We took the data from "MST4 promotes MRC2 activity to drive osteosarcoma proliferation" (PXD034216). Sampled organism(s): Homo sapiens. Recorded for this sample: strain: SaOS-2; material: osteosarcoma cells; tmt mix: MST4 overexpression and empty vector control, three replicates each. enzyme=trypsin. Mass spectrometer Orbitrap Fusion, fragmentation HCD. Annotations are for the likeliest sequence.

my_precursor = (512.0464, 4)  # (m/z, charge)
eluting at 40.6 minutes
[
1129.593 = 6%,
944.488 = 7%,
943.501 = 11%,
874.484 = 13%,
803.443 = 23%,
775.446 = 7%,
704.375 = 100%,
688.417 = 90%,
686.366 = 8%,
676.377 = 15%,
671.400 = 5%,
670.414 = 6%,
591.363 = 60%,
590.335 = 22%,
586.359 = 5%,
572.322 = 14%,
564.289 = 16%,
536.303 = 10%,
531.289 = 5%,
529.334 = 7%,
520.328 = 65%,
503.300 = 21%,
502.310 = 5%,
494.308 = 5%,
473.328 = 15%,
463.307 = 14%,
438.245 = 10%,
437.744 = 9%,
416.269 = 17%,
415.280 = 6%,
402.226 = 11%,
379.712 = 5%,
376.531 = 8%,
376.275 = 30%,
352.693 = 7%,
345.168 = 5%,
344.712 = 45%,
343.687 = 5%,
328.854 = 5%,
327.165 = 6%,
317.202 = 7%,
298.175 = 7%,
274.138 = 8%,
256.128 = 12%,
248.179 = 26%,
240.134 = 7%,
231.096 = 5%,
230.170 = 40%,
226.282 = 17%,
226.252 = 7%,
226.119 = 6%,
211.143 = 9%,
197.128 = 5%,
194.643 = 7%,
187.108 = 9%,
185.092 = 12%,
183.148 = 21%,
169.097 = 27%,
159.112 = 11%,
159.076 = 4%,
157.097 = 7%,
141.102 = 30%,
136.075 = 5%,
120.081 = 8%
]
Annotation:
141.102	internal PA-CO
157.097	internal SP-CO
159.076	internal AS
159.112	internal VS-CO
169.097	internal PA
183.148	internal PI-CO
185.092	internal SP
187.108	internal VS
211.143	internal PI
226.119	internal PAG
230.170	tag ion
256.128	internal VSS-H2O
274.138	internal VSS
298.175	internal SPI
317.202	b1
344.712	y5²⁺
376.275	y1
416.269	b2
463.307	y2
503.300	b3
520.328	y3
572.322	b4-H2O
590.335	b4
591.363	y4
670.414	y5-H2O
671.400	y12²⁺
676.377	a5
686.366	b5-H2O
688.417	y5
704.375	b5
775.446	a6
803.443	b6
874.484	b7
943.501	b8-H2O
944.488	b8-NH3
1129.593	b10-H2O
Call: [TMT6plex]-SVSSNVASVSPIPAGSK[TMT6plex], probability 99%
PTMs: a TMT 6/10/11-plex tag on the N-terminus and a TMT 6/10/11-plex tag on K17
Calculated monoisotopic mass: 2044.1570 Da
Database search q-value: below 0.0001
Species: Homo sapiens